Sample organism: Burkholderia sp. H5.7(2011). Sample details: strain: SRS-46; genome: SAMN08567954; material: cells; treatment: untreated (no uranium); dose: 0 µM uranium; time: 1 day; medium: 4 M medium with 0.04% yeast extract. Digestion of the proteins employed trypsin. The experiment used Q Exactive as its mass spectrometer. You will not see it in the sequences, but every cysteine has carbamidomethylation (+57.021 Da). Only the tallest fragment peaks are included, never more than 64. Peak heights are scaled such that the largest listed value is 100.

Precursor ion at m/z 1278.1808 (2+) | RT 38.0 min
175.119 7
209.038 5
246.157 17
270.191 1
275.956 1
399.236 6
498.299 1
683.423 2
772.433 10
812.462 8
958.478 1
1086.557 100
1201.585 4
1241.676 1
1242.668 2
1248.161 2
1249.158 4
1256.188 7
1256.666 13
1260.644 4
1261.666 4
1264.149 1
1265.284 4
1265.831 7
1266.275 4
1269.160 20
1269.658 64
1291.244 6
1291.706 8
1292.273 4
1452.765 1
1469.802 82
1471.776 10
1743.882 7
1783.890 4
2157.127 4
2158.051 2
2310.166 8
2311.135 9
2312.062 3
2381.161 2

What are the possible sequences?
- RIEVGKENTTIIDGAGEAVNIEAR | very strong

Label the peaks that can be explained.
y1 at 175.119, y2 at 246.157, b2 at 270.191, b3 at 399.236, b4 at 498.299, b6 at 683.423, y7 at 772.433, b7 at 812.462, y11 at 1086.557, y12 at 1201.585, b11 at 1241.676, b11 isotope at 1242.668, parent-H2O++ at 1269.160, parent-NH3++ at 1269.658, b13-NH3 at 1452.765, b13 at 1469.802, y17 at 1743.882, y21 at 2157.127, b22 at 2310.166

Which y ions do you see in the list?
y1, y2, y7, y11, y12, y17 and y21.

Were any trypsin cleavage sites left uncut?
2, on the C-terminal side of R1 and K6.

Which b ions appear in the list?
b2, b3, b4, b6, b7, b11, b13 and b22.

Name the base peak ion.
The ion observed at m/z 1086.557 is y11. It represents the last 11 residues (GAGEAVNIEAR), charge 1+.